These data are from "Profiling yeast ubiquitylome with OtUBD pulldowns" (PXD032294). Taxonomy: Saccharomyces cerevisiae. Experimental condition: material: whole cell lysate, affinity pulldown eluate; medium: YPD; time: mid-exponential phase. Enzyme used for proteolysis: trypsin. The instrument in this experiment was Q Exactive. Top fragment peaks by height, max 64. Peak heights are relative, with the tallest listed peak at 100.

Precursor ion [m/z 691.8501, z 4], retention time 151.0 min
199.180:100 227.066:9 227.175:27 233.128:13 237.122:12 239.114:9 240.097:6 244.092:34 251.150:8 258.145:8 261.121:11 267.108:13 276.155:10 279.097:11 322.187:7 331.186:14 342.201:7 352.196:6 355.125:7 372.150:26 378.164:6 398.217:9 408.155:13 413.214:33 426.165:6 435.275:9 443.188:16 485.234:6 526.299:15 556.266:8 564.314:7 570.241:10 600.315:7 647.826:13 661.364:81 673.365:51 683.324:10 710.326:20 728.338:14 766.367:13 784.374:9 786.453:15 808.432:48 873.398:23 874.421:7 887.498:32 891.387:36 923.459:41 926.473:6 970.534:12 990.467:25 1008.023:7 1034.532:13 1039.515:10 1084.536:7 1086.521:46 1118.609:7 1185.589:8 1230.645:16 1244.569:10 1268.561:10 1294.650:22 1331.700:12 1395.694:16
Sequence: IIDQQTWFTHVTPYM(ox)TIFLHEK
Chance of being right: 0.99
Formula: C130H190N30O35S | Theoretical neutral mass: 2763.3731 Da | Precursor mass error: -0.6 ppm | Intensity explained: 41% | Protein: Elongation factor 3B (HEF3, P53978) | Position in protein: 377-398 | Species: Saccharomyces cerevisiae | Precursor neutral mass: 2763.371 Da | Order not fixed by the main ion series: Q4-V11, P13-Y14, E21-K22
Peaks accounted for:
199.180  a2
227.175  b2
258.145  y2-18
276.155  y2
342.201  b3
372.150  internal DQQ
398.217  internal FLH
408.155  internal PYM(ox)
413.214  y3
485.234  internal IDQQ
526.299  y4
647.826  y10^2
673.365  y5
786.453  y6
887.498  y7
970.534  y8-64
1034.532  y8
1230.645  y10-64
1294.650  y10
1331.700  y11-64
1395.694  y11